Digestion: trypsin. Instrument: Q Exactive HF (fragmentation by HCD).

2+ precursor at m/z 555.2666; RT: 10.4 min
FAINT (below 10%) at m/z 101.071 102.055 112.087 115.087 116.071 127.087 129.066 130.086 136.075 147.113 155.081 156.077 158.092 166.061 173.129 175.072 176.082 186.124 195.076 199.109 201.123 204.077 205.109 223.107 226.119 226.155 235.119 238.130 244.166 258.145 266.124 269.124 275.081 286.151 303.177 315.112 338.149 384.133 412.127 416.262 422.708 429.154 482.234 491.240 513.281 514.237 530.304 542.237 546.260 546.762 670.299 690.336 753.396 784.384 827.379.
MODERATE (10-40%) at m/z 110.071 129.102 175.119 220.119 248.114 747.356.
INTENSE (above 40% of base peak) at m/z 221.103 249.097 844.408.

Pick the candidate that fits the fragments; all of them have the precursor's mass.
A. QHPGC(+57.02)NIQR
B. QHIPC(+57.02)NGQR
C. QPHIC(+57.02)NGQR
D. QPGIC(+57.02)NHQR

A
How many b and y ions match? 10 for A, 6 for B, 5 for C and 6 for D.

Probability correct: 99%
Fragment ions: 175.119 = y1+; 303.177 = y2+; 416.262 = y3+; 530.304 = y4+; 690.336 = y5+; 747.356 = y6+; 844.408 = y7+; 422.708 = y7++; 491.240 = y8++; 266.124 = b2+; 158.092 = y1-NH3+; 286.151 = y2-NH3+; 513.281 = y4-NH3+; 827.379 = y7-NH3+; 248.114 = b2-H2O+; 249.097 = b2-NH3+; 101.071 = a1+; 238.130 = a2+; 546.260 = prec-H2O++; 127.087 = internal PG-CO; 155.081 = internal PG; 235.119 = internal HP; 275.081 = internal C(+57.02)N; 315.112 = internal PGC(+57.02); 429.154 = internal PGC(+57.02)N; 542.237 = internal PGC(+57.02)NI; 670.299 = internal PGC(+57.02)NIQ; 110.071 = imm(H); 112.087 = imm(R-NH3); 546.762 = prec-H2O++ M+1